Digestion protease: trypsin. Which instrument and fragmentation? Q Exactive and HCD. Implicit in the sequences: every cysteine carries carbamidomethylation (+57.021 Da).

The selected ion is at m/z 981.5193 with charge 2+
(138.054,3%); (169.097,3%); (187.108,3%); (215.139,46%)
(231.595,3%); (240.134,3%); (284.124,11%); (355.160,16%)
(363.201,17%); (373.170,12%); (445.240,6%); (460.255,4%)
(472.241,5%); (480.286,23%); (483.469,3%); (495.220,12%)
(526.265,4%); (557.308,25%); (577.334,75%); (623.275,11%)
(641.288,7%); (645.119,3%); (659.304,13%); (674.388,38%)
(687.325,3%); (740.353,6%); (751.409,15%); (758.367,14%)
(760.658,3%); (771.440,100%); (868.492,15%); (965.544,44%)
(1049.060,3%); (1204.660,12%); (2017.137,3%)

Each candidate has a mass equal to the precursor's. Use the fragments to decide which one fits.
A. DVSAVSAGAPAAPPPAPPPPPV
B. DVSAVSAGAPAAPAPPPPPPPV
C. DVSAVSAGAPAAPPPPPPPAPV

C, DVSAVSAGAPAAPPPPPPPAPV. Count the b and y ions that match: 10 for A, 8 for B and 12 for C.

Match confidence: 99%
Marked peaks: y2 215.139; y5 480.286; y6 577.334; y7 674.388; y8 771.440; y9 868.492; y10 965.544; y13 1204.660; b4 373.170; b5 472.241; b8 687.325; b9 758.367; b3-H2O 284.124; b4-H2O 355.160; b9-H2O 740.353; a2 187.108; AP internal 169.097; APA internal 240.134; APPP internal 363.201; PPPPA internal 460.255; PPPPPA internal 557.308